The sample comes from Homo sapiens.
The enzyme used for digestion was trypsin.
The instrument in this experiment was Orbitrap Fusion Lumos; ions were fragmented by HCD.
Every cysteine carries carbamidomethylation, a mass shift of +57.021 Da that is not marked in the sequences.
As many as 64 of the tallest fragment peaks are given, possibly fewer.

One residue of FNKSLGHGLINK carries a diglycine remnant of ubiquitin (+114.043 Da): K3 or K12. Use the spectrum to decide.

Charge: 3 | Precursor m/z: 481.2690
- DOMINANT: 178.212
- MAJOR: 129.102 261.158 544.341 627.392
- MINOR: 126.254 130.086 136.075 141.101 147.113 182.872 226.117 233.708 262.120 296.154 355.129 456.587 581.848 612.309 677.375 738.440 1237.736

Compatible with b4 2+ at 296.154, y5 at 544.341 and y7 at 738.440: K3. Not compatible: K12. K3 bears the modification, and the peptide is FNK(gg)SLGHGLINK.

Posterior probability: 99%
Explained peaks:
129.102 y1-H2O
130.086 y1-NH3
147.113 y1
261.158 y2
262.120 b2
296.154 b4 2+
544.341 y5
581.848 y10-H2O 2+
738.440 y7